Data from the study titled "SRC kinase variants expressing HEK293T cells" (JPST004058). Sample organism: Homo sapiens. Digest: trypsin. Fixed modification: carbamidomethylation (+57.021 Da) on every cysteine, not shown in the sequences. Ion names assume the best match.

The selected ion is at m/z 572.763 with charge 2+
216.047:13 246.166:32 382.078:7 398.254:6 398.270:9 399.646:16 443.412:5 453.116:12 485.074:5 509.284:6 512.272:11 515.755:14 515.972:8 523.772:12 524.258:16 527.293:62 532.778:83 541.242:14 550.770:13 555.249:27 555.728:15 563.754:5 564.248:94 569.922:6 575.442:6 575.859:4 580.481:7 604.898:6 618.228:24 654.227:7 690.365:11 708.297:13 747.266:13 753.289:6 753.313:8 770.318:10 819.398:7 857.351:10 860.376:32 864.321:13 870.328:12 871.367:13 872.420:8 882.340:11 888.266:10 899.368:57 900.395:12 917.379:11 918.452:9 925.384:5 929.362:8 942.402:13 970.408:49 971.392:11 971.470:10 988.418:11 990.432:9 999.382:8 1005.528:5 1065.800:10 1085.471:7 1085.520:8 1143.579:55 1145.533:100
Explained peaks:
ion	m/z
b3	398.25
b4-H2O	509.28
prec-H3PO4++	523.77
b4	527.29
prec-H2O++	563.75
prec-NH3++	564.25
y4	618.23
y5	747.27
b5-NH3	753.29
b5	770.32
a6	871.37
b6-NH3	882.34
b6	899.37
b7	970.41
y7-NH3	971.39
y7	988.42
Sequence: RQLEY(+79.97)EAR
Confidence: 99%
Modified residues: phosphorylation on Y5
Calculated mass: 1143.5074 Da
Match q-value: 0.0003
Source protein: Adenomatous polyposis coli protein (APC, P25054)
Location: 187-194
Order taken from the database: Q2-L3